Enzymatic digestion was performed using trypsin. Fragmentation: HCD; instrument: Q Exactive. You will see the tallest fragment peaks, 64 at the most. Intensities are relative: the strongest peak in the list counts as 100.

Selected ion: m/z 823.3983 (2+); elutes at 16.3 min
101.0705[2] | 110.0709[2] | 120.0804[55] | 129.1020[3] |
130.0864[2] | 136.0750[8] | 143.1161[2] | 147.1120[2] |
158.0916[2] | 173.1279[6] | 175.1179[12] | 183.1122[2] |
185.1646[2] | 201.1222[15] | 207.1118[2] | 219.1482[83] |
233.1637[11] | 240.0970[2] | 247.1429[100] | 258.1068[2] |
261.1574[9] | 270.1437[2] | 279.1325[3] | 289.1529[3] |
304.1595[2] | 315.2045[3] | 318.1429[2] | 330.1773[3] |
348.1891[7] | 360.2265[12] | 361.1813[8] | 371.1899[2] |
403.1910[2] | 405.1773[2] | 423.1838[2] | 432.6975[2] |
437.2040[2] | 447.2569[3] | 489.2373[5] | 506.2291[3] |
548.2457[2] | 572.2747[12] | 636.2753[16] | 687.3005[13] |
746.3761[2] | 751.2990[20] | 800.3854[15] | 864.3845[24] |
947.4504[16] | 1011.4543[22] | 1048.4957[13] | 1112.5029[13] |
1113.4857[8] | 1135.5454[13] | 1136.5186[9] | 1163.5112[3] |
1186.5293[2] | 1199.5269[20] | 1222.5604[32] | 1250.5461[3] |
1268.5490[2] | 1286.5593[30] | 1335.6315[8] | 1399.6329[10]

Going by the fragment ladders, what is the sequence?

The precursor at m/z 823.3983, charge 2+, has a neutral mass of 1644.782 Da.

y ions read from the C-terminal end; the starting point is water plus a proton (19.018):
y1 175.1179: +156.1001 = R
y2 304.1595: +129.0416 = E
y3 361.1813: +57.0218 = G
y4 489.2373: +128.0560 = Q
y5 636.2753: +147.0380 = M(+15.99)
y6 751.2990: +115.0237 = D
y7 864.3845: +113.0855 = L/I
y8 1011.4543: +147.0698 = F
y9 1112.5029: +101.0486 = T
y10 1199.5269: +87.0240 = S
y11 1286.5593: +87.0324 = S
y12 1399.6329: +113.0736 = L/I
Subtract the last y ion from the whole peptide (MH+): 246.16 = a gap that could be F + V

The b series is read from the N-terminus and starts from a proton (1.007):
b2 247.1429: +246.1356 = a gap that could be F + V
b3 360.2265: +113.0836 = L/I
b4 447.2569: +87.0304 = S

Sequence with mass gaps: {246.1356}LSSTFLDM(ox)QGER. Read L as L or I.

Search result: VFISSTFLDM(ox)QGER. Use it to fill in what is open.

VF weighs 246.137, for the gap of 246.1356.
Calculated mass 1644.782 Da; observed 1644.782 Da.

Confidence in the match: near certain, 99%
Ion assignments:
m/z 175.1179: y1
m/z 304.1595: y2
m/z 361.1813: y3
m/z 489.2373: y4
m/z 636.2753: y5
m/z 751.2990: y6
m/z 864.3845: y7
m/z 432.6975: y7++
m/z 1011.4543: y8
m/z 506.2291: y8++
m/z 1112.5029: y9
m/z 1199.5269: y10
m/z 1286.5593: y11
m/z 1399.6329: y12
m/z 247.1429: b2
m/z 360.2265: b3
m/z 447.2569: b4
m/z 158.0916: y1-NH3
m/z 572.2747: y5-CH4SO
m/z 687.3005: y6-CH4SO
m/z 800.3854: y7-CH4SO
m/z 947.4504: y8-CH4SO
m/z 1048.4957: y9-CH4SO
m/z 1222.5604: y11-CH4SO
m/z 1268.5490: y11-H2O
m/z 219.1482: a2
m/z 173.1279: int IS-CO
m/z 183.1122: int IS-H2O
m/z 201.1222: int IS
m/z 233.1637: int FI-CO
m/z 261.1574: int FI
m/z 330.1773: int FIS-H2O
m/z 348.1891: int FIS
m/z 423.1838: int SSTF
m/z 101.0705: immonium Q
m/z 120.0804: immonium F